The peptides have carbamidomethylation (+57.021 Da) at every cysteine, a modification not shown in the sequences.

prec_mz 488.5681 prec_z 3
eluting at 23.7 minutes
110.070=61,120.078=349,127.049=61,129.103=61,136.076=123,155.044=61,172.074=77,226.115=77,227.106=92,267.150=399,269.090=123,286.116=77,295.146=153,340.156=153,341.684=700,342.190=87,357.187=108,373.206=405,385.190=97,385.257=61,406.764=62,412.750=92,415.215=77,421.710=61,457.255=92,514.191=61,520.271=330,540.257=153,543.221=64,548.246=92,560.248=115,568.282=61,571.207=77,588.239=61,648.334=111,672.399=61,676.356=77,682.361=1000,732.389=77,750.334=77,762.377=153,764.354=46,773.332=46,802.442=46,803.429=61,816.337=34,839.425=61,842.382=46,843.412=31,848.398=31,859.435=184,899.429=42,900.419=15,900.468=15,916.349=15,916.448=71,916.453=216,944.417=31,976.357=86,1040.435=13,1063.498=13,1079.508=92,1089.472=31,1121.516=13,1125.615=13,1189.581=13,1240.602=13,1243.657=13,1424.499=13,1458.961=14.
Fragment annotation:
373.206 → y3
120.078 → immonium F
520.271 → y4
916.453 → y8
859.435 → y7
540.257 → y9^2
762.377 → y6
136.076 → immonium Y
269.090 → b3-NH3
648.334 → y5
357.187 → a4
385.190 → b4
548.246 → b5
1079.508 → y9
172.074 → b2
286.116 → b3
129.103 → y1-H2O
155.044 → b2-NH3
421.710 → y7-NH3^2
588.239 → b6-NH3
899.429 → y8-NH3
944.417 → b9
Proposed peptides:
1. GNNVYGPNQFPEK [99%]
Molecular formula: C65H94N18O21; Monoisotopic mass: 1462.6841 Da; Error: -1.1 ppm; Explained intensity: 40%; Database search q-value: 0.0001; Residues whose order the peaks leave open: G1-N2, P11-K13

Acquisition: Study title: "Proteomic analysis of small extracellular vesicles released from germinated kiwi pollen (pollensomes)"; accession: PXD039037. The analysed material came from Actinidia chinensis. The sample: material: extracellular vesicles from pollen; treatment: germinated pollen; medium: germination medium (10% sucrose, boric acid, calcium nitrate). Digestion: trypsin. What were the spectra measured on? TripleTOF 6600.